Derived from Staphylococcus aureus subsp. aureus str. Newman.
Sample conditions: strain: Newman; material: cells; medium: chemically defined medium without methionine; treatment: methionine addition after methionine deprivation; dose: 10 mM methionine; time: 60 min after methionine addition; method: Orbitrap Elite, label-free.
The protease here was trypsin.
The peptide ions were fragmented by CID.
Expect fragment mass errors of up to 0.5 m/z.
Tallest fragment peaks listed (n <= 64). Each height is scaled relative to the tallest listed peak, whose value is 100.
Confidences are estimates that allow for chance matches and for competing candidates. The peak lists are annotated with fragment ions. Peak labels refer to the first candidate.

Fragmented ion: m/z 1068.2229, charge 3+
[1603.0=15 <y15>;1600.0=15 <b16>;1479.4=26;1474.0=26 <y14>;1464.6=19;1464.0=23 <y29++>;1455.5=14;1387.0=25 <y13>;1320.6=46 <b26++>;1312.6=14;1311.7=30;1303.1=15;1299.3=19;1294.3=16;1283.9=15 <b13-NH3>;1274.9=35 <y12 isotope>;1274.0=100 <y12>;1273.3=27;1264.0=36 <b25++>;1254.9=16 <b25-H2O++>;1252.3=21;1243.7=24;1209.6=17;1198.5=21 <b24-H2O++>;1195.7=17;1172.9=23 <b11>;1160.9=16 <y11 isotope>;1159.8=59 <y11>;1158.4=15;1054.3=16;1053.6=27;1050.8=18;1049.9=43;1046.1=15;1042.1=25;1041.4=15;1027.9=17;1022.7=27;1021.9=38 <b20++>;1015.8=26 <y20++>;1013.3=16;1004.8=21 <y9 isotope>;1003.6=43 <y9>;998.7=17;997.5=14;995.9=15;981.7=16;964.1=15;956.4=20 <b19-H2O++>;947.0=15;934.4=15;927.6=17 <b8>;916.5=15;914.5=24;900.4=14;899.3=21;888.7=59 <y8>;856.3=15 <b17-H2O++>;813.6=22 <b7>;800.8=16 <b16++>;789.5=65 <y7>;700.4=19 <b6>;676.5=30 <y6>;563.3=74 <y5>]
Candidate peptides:
1) FKPDVIINTGSAGALDESLNVGDVLISDDVK at M+1 | low
2) FKPDVIINTGSAGALDESLN[Deamidated]VGDVLISDDVK | very low
3) FKPDVIIN[Deamidated]TGSAGALDESLNVGDVLISDDVK | very low
4) FKPDVIIN[Deamidated]TGSAGALDESLNVGDVIISDDVK | very low
Neutral mass: 3201.647 Da (M+1 peak)